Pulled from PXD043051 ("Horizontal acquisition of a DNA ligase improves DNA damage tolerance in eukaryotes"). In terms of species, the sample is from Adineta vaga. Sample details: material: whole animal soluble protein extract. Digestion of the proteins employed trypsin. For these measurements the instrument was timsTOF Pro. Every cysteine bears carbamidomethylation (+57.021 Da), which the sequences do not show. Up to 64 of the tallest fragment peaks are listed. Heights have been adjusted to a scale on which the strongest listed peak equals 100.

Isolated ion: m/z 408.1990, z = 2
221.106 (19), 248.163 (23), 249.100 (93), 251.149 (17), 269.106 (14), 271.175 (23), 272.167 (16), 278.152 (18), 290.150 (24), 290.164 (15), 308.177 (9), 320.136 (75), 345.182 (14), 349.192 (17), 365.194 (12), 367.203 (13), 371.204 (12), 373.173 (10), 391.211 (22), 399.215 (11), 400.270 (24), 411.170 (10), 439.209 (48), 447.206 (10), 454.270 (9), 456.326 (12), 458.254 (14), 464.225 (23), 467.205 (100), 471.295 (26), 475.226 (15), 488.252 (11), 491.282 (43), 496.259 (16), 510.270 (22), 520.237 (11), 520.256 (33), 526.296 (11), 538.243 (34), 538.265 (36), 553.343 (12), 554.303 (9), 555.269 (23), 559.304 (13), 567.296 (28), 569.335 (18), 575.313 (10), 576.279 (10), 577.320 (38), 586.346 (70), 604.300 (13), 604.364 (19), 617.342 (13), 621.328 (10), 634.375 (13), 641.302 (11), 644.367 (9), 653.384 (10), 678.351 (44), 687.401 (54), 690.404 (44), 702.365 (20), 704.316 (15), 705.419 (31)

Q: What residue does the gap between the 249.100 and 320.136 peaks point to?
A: The residue matching the gap of 71.036 is alanine (A), residue mass 71.037.

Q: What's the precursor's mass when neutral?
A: The neutral mass is 814.383 Da, from (m/z − 1.00728) × 2.

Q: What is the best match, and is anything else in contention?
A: [-17.0265]-QHAFAMK (90%)

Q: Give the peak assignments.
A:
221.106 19 a2
248.163 23 ?
249.100 93 b2
251.149 17 ?
269.106 14 ?
271.175 23 ?
272.167 16 ?
278.152 18 y2
290.150 24 AFA internal
290.164 15 ?
308.177 9 ?
320.136 75 b3
345.182 14 ?
349.192 17 y3
365.194 12 ?
367.203 13 ?
371.204 12 ?
373.173 10 ?
391.211 22 ?
399.215 11 ?
400.270 24 ?
411.170 10 ?
439.209 48 a4
447.206 10 ?
454.270 9 ?
456.326 12 ?
458.254 14 ?
464.225 23 ?
467.205 100 b4
471.295 26 ?
475.226 15 ?
488.252 11 ?
491.282 43 ?
496.259 16 y4
510.270 22 ?
520.237 11 b5-H2O
520.256 33 ?
526.296 11 ?
538.243 34 b5
538.265 36 ?
553.343 12 ?
554.303 9 ?
555.269 23 ?
559.304 13 ?
567.296 28 y5
569.335 18 ?
575.313 10 ?
576.279 10 ?
577.320 38 ?
586.346 70 ?
604.300 13 ?
604.364 19 ?
617.342 13 ?
621.328 10 ?
634.375 13 ?
641.302 11 ?
644.367 9 ?
653.384 10 ?
678.351 44 ?
687.401 54 ?
690.404 44 ?
702.365 20 ?
704.316 15 ?
705.419 31 ?

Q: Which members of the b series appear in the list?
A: b2, b3, b4 and b5.

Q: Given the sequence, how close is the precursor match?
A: The m/z should be 408.1971 in theory, so the error is +4.7 ppm.